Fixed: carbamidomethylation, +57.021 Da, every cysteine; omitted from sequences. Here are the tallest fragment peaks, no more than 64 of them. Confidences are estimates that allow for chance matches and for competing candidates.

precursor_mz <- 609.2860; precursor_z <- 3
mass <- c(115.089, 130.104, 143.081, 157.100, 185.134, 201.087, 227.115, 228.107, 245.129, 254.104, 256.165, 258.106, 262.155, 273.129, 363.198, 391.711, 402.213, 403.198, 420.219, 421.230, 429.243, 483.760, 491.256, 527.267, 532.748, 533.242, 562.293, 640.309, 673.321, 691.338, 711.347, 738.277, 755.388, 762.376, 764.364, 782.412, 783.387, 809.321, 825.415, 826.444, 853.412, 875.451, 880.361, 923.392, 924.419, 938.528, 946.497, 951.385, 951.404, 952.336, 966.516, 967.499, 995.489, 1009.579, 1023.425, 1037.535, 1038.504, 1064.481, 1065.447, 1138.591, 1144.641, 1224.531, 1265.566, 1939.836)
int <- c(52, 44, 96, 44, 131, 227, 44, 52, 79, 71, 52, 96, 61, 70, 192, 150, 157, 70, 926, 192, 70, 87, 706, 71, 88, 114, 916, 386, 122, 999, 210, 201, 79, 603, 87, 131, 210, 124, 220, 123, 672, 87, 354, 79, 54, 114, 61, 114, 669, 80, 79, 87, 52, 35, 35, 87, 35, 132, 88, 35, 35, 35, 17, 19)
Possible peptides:
* ADS(ph)RLDAAALAEAAGTSR - secure
Formula: C70H121N24O31P
Monoisotopic mass: 1824.8367 Da
Error: -0.3 ppm
Intensity explained: 69%
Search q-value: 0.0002
Measured neutral mass: 1824.836 Da
Marked peaks:
y(7)+	691.338
y(4)+	420.219
y(6)+	562.293
y(5)+	491.256
b(9)-H3PO4+	853.412
y(8)+	762.376
b(6)-H3PO4+	640.309
b(8)+	880.361
int AE	201.087
b(7)-H3PO4+	711.347
b(6)+	738.277
y(3)+	363.198
y(4)-H2O+	402.213
b(10)+	1064.481
b(7)+	809.321
y(7)-H2O+	673.321
b(9)+	951.385
int AA	143.081
b(10)++	532.748
b(10)-H3PO4++	483.760
y(9)+	875.451
b(11)-H3PO4+	1037.535
y(2)-NH3+	245.129
b(10)-H3PO4+	966.516
y(4)-NH3+	403.198
y(2)+	262.155
y(10)+	946.497
int AAL	256.165

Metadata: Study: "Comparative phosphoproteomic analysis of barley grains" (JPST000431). Sample conditions: organism: Hordeum vulgare; material: seed embryo; extract: phosphopeptide enrichment (HAMMOC). Proteins were subjected to digestion with trypsin. Recorded on TripleTOF 5600.